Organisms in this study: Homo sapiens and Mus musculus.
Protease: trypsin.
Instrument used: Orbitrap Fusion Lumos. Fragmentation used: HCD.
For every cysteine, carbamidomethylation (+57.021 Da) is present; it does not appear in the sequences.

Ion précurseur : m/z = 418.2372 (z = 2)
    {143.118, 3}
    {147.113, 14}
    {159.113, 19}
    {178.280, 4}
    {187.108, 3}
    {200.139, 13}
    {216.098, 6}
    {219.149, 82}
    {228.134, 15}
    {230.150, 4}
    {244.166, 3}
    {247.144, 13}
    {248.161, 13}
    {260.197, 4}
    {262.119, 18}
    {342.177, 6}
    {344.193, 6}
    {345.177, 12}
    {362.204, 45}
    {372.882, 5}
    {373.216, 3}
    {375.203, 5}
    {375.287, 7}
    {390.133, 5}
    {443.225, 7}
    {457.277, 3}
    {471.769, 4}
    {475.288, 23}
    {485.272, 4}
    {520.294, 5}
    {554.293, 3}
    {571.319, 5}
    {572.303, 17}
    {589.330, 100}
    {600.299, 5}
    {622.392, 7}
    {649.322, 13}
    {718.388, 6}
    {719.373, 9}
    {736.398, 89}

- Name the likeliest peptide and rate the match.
  VFNINTK 0.99

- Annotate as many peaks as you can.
  589.330: y5 | 736.398: y6 | 219.149: a2 | 362.204: y3 | 475.288: y4 | 262.119: int(FN) | 572.303: y5-NH3 | 228.134: int(NI) | 147.113: y1 | 248.161: y2 | 247.144: b2 | 200.139: int(NI-CO) | 345.177: y3-NH3 | 719.373: y6-NH3 | 443.225: int(NINT) | 342.177: int(NIN) | 216.098: int(NT) | 718.388: y6-H2O | 344.193: y3-H2O | 571.319: y5-H2O | 375.203: int(FNI) | 230.150: y2-H2O | 457.277: y4-H2O

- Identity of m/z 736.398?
  m/z 736.398 is identified as y6, representing the last 6 residues (FNINTK), charge 1+.

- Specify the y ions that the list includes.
  y1, y2, y3, y4, y5 and y6.

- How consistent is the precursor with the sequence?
  Computed m/z 418.2373, giving -0.1 ppm error.